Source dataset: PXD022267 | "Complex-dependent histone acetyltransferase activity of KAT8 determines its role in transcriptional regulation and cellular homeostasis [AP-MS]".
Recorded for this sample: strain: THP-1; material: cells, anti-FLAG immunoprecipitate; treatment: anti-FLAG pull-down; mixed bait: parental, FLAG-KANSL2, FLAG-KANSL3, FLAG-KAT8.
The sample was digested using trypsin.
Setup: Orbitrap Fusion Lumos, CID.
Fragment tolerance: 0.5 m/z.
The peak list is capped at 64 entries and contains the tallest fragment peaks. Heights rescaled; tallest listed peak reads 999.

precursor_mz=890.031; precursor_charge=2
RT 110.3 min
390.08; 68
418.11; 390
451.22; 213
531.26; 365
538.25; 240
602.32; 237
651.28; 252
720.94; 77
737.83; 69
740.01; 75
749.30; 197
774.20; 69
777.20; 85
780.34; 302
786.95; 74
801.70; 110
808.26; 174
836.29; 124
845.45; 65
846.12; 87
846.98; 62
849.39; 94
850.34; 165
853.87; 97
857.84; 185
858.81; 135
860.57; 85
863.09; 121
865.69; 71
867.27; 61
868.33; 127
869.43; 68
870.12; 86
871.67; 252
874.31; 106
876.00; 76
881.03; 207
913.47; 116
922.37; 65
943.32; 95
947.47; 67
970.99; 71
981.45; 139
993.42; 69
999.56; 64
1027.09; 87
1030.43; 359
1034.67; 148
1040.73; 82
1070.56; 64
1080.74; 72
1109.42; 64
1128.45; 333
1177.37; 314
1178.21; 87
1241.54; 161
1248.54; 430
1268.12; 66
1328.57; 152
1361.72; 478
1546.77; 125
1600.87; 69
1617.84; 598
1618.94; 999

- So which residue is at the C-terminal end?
  K, lysine.

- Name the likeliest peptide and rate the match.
  * [TMTpro]-LIAFSYELSK[TMTpro] (near certain)

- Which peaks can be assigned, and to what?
  390.08 [a1], 418.11 [b1], 451.22 [y1], 531.26 [b2], 538.25 [y2], 602.32 [b3], 651.28 [y3], 749.30 [b4], 780.34 [y4], 836.29 [b5], 881.03 [prec-18^2], 943.32 [y5], 981.45 [b6-18], 999.56 [b6], 1030.43 [y6], 1128.45 [b7], 1177.37 [y7], 1178.21 [y7 iso1], 1241.54 [b8], 1248.54 [y8], 1328.57 [b9], 1361.72 [y9]

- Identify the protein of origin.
  Histone acetyltransferase KAT8 (KAT8, Q9H7Z6), residues 332 to 341.